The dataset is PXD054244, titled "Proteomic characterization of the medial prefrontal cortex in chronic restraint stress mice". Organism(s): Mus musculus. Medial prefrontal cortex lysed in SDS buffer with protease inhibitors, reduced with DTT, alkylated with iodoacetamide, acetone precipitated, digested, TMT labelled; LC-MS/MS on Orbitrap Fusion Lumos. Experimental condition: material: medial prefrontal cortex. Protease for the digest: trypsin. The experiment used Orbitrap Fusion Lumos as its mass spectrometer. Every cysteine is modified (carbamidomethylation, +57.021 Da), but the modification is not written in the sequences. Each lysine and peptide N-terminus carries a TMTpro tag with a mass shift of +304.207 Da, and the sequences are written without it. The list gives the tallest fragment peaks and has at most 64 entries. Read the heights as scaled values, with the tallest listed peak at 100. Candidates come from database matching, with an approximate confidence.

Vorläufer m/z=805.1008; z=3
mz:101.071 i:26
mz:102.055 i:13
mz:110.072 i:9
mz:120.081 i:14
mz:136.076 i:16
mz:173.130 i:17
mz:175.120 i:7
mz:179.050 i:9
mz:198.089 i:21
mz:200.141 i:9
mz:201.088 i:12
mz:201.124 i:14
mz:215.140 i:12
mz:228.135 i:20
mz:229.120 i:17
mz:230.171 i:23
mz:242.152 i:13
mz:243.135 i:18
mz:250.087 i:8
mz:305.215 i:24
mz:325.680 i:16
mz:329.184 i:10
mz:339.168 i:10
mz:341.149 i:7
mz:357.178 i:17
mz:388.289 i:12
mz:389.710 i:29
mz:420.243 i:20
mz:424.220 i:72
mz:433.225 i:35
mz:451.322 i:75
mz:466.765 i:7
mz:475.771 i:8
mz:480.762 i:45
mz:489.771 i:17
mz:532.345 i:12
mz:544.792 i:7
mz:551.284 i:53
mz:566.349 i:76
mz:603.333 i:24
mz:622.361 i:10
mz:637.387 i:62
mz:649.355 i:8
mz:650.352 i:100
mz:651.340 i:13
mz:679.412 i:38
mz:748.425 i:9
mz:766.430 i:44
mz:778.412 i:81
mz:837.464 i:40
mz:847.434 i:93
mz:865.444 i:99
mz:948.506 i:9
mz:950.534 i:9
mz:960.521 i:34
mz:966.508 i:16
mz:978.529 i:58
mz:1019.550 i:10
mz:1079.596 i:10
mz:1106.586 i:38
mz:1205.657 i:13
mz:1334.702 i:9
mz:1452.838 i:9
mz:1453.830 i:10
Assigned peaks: imm(Q) (101.071), imm(E) (102.055), internal SI-28 (173.130), internal VQ-28 (200.141), internal EA (201.088), internal SI (201.124), internal EL-28 (215.140), internal VQ (228.135), internal VE (229.120), internal IQ (242.152), internal EL (243.135), cleaved tag (305.215), internal QSI (329.184), internal QVE-18 (339.168), internal QVE (357.178), b1 (420.243), y1 (451.322), b2 (551.284), y2 (566.349), a3 (622.361), y3 (637.387), b3 (650.352), y4-18 (748.425), y4 (766.430), b4 (778.412), y5 (837.464), b5-18 (847.434), b5 (865.444), y6-18 (948.506), a6 (950.534), b6-18 (960.521), y6 (966.508), b6 (978.529), y7 (1079.596), b7 (1106.586), b8 (1205.657), b9 (1334.702)
Rank 1: DMVQSIQVELEAEADK (confident, 99%)
Chemical formula: C91[13C]14H175N21[15N]4O36S
Bonds covered: 15 of 15
Source protein: DCC-interacting protein 13-beta (Appl2, Q8K3G9)
Species: Mus musculus
Residues the ladder does not order: none